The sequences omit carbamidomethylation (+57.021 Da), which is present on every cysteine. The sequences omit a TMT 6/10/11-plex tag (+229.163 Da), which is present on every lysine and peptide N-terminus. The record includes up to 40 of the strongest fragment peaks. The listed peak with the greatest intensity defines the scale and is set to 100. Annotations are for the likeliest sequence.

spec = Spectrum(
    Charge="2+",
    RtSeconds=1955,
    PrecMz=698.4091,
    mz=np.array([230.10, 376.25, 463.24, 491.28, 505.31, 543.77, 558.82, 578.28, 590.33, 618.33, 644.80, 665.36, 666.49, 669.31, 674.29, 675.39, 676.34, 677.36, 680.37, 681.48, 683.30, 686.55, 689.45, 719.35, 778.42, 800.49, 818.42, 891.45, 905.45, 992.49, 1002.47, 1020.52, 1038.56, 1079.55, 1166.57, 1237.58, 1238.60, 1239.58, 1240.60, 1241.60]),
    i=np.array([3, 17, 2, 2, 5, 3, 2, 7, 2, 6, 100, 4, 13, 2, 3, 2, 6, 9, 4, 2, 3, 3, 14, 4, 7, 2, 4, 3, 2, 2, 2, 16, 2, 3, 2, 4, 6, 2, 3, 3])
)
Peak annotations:
ion	m/z
y1	376.25
y2	491.28
y3	578.28
y4	677.36
y5	778.42
y6	891.45
y8	1079.55
b3	505.31
b4	618.33
b5	719.35
b6	818.42
b7	905.45
b8	1020.52
b6-H2O	800.49
b8-H2O	1002.47
a4	590.33
p-H2O++	689.45
Proposed peptides: {"SSTITVSDK": "almost certain, 99%"}
Modifications: only the fixed ones | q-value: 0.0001 | Protein: Type II inositol 1,4,5-trisphosphate 5-phosphatase (INPP5B, P32019) | Taxon: Homo sapiens | Measured neutral mass: 1394.804 Da | Residues whose order the peaks leave open: S2-T3

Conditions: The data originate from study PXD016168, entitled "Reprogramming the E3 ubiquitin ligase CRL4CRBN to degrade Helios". Sample organism: Homo sapiens. Experimental condition: run type: fraction series; strain: Jurkat; material: cells; health: T-cell acute lymphoblastic leukemia cell line; time: 4 hours; tmt channels: vehicle (DMSO) x3, ALV1 1 µM, ALV2 1 µM; fraction: 6. Digestion enzyme: trypsin. Recorded with CID fragmentation (instrument: Orbitrap Fusion Lumos). Fragments were measured at unit resolution, so match them within 0.5 m/z.